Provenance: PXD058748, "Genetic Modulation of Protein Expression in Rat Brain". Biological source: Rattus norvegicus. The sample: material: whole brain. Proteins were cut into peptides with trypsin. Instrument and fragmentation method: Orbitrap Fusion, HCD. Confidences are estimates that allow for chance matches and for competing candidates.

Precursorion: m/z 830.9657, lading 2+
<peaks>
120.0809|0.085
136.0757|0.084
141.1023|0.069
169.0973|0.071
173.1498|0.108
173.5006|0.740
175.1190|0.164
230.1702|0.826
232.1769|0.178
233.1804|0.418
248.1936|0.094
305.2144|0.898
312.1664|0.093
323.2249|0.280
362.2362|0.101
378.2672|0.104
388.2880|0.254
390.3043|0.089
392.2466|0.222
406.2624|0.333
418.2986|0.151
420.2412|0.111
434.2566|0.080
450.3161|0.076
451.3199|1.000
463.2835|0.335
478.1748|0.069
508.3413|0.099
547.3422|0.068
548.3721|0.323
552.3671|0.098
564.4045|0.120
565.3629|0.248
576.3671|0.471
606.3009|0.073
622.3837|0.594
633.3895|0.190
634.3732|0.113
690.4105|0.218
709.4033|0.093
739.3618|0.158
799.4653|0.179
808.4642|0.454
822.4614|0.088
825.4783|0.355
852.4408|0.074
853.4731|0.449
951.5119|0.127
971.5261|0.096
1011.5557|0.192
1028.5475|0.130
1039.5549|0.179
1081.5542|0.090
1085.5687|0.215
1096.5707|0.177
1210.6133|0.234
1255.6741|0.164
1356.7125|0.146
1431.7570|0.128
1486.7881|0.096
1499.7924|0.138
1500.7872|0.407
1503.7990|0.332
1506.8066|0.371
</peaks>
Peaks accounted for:
451.3199: y1 +K(tmtpro)
565.3629: y2 +N
622.3837: y3 +G
808.4642: y4 +W
971.5261: y5 +Y
1028.5475: y6 +G
1085.5687: y7 +G
1255.6741: y9 +GL
406.2624: b1 +(tmtpro)-T
463.2835: b2 +G
576.3671: b3 +L
633.3895: b4 +G
690.4105: b5 +G
853.4731: b6 +Y
1039.5549: b7 +W
1096.5707: b8 +G
1210.6133: b9 +N
378.2672: a1
548.3721: a3
825.4783: a6
1011.5557: a7
822.4614: p-NH3^2+
136.0757: immonium Y
305.2144: intact tag
Candidate peptides:
#1 (tmtpro)-TGLGGYWGNK(tmtpro): 0.99
Cleavages seen: 9 of 9 | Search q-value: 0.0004 | Organism: Rattus norvegicus | Stretches of unproven order: none